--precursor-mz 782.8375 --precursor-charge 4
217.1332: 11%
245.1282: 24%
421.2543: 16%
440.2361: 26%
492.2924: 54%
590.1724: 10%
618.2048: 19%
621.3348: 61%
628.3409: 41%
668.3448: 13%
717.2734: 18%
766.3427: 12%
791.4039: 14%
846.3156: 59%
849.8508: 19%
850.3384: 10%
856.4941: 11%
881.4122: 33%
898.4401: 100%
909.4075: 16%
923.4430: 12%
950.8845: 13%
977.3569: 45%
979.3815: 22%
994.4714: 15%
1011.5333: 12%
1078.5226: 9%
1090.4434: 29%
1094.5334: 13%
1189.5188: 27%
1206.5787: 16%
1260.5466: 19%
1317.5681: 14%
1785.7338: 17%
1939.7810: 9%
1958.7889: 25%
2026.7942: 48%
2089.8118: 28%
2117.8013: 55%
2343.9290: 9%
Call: M[+15.9949]TEEEVEMLVAGHEDSN[-17.0265]GC[+57.0215]INYEAFVR
Confidence in the match: 40%
Runners-up: none close
Measured neutral mass: 3127.321 Da
Annotated peaks: 421.2543 -> y3, 492.2924 -> y4, 621.3348 -> y5, 898.4401 -> y7, 1011.5333 -> y8, 950.8845 -> b17^2+, 979.3815 -> b18^2+, 2117.8013 -> b19, 881.4122 -> y7-NH3, 618.2048 -> b5-H2O, 717.2734 -> b6-H2O, 846.3156 -> b7-H2O, 977.3569 -> b8-H2O, 1090.4434 -> b9-H2O, 1189.5188 -> b10-H2O, 1260.5466 -> b11-H2O, 1317.5681 -> b12-H2O, 849.8508 -> b15-H2O^2+, 1785.7338 -> b16-H2O, 1939.7810 -> b18-H2O, 2089.8118 -> a19

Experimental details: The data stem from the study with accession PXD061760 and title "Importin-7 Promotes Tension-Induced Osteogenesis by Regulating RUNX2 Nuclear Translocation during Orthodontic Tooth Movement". The origin of the sample is Rattus norvegicus. Conditions of this sample: material: bone marrow mesenchymal stem cells (lysate); pull-down: IgG control; extract: immunoprecipitate. Digested with trypsin. The data come from Q Exactive. The software merged each recognised isotope cluster into one peak at charge 1.